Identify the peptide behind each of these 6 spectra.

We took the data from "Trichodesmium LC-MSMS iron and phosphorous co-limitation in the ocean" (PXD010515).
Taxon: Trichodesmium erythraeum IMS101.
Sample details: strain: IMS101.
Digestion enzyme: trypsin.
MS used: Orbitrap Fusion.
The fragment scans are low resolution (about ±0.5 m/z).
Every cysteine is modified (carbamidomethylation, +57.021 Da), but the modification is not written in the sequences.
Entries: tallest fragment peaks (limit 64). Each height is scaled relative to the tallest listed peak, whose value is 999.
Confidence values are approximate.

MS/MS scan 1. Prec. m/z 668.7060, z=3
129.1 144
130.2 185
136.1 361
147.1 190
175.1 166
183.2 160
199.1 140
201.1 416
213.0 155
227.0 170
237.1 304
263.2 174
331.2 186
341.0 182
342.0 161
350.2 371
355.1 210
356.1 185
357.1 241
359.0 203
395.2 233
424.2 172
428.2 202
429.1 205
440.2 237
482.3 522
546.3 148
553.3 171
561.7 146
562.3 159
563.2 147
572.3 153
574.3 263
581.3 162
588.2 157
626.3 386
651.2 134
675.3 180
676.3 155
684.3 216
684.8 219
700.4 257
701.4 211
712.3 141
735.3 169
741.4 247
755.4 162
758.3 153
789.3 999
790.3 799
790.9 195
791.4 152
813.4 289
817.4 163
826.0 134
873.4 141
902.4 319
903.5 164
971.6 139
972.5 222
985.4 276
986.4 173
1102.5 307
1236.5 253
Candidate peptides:
1) VHIPVENISILPESLSEK - 99%
Fragment matches:
147.1,y1
237.1,b2
350.2,b3
395.2,b7^2+ or y7^2+
546.3,b5
563.2,y5
675.3,b6
712.3,b13-H2O^2+
789.3,y7 or b7
902.4,y8
903.5,y8 13C
1102.5,y10 or b10

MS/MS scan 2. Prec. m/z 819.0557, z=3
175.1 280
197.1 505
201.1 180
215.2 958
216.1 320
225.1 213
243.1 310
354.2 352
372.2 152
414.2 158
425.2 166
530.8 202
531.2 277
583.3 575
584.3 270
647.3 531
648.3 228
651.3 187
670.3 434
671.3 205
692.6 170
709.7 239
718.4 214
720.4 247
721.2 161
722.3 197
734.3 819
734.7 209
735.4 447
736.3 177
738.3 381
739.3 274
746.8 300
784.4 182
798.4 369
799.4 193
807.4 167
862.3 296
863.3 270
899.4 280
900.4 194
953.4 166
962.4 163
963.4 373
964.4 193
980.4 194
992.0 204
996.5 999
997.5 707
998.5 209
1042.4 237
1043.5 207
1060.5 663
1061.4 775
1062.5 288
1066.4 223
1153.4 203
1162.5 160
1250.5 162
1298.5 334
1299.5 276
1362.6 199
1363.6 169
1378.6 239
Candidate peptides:
1) EIEASQGQHISSQPTQSPIM[+15.9949]DR - 99%
Fragment matches:
175.1,y1
215.2,a2
225.1,b2-H2O
243.1,b2
372.2,b3
425.2,b4-H2O
530.8,y9^2+
647.3,y5
648.3,y5 13C
734.3,y6
746.8,b14^2+
807.4,y14^2+
862.3,y7
899.4,y16^2+
953.4,b18^2+
962.4,b9-H2O
963.4,y8
964.4,y8 13C
980.4,b9
1042.4,y19^2+ or y9-H2O
1060.5,y9
1162.5,b11-H2O
1250.5,b12-NH3
1362.6,y12
1363.6,y12 13C
1378.6,b13-NH3

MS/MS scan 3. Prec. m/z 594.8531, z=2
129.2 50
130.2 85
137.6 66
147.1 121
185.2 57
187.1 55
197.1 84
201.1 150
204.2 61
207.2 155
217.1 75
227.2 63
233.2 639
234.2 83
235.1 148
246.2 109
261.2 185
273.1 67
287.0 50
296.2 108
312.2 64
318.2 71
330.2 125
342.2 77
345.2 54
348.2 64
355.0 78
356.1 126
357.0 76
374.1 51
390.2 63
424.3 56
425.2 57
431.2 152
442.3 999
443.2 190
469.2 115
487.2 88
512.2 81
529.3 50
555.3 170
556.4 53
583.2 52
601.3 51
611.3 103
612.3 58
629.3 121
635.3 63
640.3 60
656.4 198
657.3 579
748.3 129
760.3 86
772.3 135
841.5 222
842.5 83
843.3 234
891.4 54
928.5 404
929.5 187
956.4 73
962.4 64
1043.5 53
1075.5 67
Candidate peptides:
1) LFSGQTLPVVK - 99%
Fragment matches:
129.2,y1-H2O
147.1,y1
233.2,a2
246.2,y2
261.2,b2
330.2,b3-H2O
345.2,y3
348.2,b3
424.3,y4-H2O
425.2,y4-NH3
442.3,y4
443.2,y4 13C
555.3,y5
556.4,y5 13C
656.4,y6
841.5,y8
842.5,y8 13C
928.5,y9
929.5,y9 13C
1075.5,y10

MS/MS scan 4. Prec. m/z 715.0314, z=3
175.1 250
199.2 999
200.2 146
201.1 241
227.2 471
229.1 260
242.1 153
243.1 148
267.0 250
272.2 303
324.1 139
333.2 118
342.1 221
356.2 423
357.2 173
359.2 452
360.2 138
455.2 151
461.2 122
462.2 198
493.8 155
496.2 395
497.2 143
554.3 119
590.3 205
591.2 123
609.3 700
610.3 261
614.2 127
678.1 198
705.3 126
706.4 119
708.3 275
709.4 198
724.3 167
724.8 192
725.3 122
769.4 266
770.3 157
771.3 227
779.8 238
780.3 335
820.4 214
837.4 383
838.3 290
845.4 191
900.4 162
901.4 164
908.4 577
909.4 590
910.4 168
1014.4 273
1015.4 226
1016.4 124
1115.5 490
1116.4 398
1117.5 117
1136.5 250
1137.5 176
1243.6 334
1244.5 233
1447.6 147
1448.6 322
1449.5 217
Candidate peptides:
1) IIEVLQGFQTNMCIHSPR - 99%
Fragment matches:
175.1,y1
199.2,a2
227.2,b2
272.2,y2
356.2,b3
359.2,y3
360.2,y3 13C
455.2,b4
496.2,y4
497.2,y4 13C
609.3,y5
610.3,y5 13C
724.8,y12^2+
769.4,y6
770.3,y6 13C
845.4,y14^2+
900.4,y7
1014.4,y8
1115.5,y9
1116.4,y9 13C
1243.6,y10
1244.5,y10 13C
1447.6,y12

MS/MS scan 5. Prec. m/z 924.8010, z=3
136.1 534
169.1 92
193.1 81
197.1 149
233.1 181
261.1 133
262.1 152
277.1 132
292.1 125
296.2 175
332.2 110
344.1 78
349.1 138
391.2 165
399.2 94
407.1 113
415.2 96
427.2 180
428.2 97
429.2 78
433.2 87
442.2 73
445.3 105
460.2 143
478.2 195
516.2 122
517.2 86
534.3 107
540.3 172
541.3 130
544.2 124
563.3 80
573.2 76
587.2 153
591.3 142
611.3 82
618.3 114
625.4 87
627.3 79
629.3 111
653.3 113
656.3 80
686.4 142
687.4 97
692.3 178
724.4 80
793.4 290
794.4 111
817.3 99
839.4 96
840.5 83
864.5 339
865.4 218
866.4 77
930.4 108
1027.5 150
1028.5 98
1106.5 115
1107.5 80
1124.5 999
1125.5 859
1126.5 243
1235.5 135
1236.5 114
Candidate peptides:
1) GGFEPVVMLLADAGYQPYATTIETTK - 99%
Fragment matches:
136.1,immonium Y
262.1,b3
296.2,y5^2+
344.1,b7^2+
349.1,y3
391.2,b4
478.2,y4
573.2,y5-H2O
587.2,b6
591.3,y5
627.3,y11^2+
686.4,b7
692.3,y6
793.4,y7
794.4,y7 13C
817.3,b8
864.5,y8
930.4,b9
1027.5,y9
1028.5,y9 13C
1106.5,y10-H2O
1124.5,y10
1125.5,y10 13C
1235.5,y11-NH3
1236.5,y11-NH3 13C

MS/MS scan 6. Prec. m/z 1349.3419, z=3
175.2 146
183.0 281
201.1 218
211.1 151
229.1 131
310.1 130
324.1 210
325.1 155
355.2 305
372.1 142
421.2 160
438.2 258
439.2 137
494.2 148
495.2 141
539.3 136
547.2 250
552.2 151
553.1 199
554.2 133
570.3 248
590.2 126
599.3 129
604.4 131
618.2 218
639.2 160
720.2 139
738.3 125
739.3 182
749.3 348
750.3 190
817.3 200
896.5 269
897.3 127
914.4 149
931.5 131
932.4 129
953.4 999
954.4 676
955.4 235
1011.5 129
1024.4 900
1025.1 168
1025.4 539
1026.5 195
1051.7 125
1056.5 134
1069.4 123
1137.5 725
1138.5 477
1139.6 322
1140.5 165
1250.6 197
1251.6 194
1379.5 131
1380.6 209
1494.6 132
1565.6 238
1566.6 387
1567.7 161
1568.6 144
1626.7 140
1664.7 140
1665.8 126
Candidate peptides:
1) EVPILNTYDNPEKIPTADNASVVADEILAGFMAGSIDR - 90%
Fragment matches:
175.2,y1
201.1,a2
229.1,b2
421.2,b4-H2O
547.2,y5
552.2,b5
618.2,y6
749.3,y7
896.5,y8
897.3,y8 13C
953.4,y9
954.4,y9 13C
1024.4,y10
1137.5,y11
1138.5,y11 13C
1250.6,y12
1251.6,y12 13C
1379.5,y13
1494.6,y14
1565.6,y15
1566.6,b30-H2O^2+
1626.7,b14
1664.7,y16
1665.8,y16 13C